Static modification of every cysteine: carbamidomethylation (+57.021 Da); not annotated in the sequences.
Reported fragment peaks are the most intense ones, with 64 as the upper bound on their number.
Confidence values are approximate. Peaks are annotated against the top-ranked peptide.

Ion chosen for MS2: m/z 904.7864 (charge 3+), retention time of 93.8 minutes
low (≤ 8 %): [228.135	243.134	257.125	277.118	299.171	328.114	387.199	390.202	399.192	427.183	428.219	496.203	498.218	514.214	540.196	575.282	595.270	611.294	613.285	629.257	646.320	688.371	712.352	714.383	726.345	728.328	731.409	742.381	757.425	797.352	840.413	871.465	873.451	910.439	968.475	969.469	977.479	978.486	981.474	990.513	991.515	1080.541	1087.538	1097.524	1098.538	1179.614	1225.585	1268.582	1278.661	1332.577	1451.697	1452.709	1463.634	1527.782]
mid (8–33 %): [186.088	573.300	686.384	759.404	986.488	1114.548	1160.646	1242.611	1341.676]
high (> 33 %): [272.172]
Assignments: 272.172 y2; 387.199 y3; 573.300 y5; 686.384 y6; 757.425 y7; 871.465 y8; 986.488 y9; 1114.548 y10; 1242.611 y11; 1341.676 y12; 1527.782 y14; 977.479 y18++; 186.088 b2; 299.171 b3; 428.219 b4; 575.282 b5; 688.371 b6; 759.404 b7; 968.475 y9-H2O; 969.469 y9-NH3; 1097.524 y10-NH3; 1225.585 y11-NH3; 742.381 b7-NH3; 731.409 a7; 228.135 int VQ; 243.134 int LE; 257.125 int QQ; 277.118 int EF; 328.114 int PDD; 390.202 int LEF; 427.183 int PDDV; 514.214 int PDDVS; 613.285 int PDDVSV
ID: GQLEFLAPDDVSVVQQDNAISVDPR (confidence 0.99)
Mods: none | Molecular formula: C117H186N32O42 | Calculated mass: 2711.3402 Da | Mass error: -1.1 ppm | Backbone bonds with an ion: 17 of 24 | Protein: Large ribosomal subunit protein uL6 (rplF, A0ABX6EKT1) | Position in protein: 31-55 | Neutral mass: 2711.337 Da | Order not shown by the fragments: G1-Q2, P8-V11, S12-V13, S21-V22, P24-R25

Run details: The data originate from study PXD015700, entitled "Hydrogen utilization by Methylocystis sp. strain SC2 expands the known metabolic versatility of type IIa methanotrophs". The biological source of the sample is Methylocystis hydrogenophila. Conditions of this sample: strain: SC2; material: cells. Digestion enzyme: trypsin. Instrument used: Q Exactive.